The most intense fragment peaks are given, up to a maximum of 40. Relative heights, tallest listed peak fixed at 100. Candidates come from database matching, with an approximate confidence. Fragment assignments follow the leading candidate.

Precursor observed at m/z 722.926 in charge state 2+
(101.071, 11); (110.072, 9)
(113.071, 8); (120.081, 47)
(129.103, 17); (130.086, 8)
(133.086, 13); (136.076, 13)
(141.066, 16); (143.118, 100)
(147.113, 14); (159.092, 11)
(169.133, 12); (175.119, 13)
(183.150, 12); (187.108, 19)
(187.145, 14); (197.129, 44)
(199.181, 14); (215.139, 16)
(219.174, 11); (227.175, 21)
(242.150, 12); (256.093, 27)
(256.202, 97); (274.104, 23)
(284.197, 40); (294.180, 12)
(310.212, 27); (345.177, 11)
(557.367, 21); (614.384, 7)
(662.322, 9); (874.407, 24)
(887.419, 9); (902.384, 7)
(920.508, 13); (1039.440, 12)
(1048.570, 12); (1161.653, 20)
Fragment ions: 147.113 y1 +K, 557.367 y5, 920.508 y8 +SEF, 1048.570 y9 +Q, 1161.653 y10 +I, 284.197 b2 +(+57.02)-LL, 129.103 y1-H2O, 130.086 y1-NH3, 143.118 a1, 256.202 a2, 199.181 int(LI-CO), 227.175 int(LI), 242.150 int(IQ), 101.071 imm. Q, 120.081 imm. F
Best match: (+57.02)-LLIQSEFPSLLK, 30%; else something unlisted, 70%

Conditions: Experimental condition: material: lung. Cleaved with trypsin. Peptides were fragmented with HCD.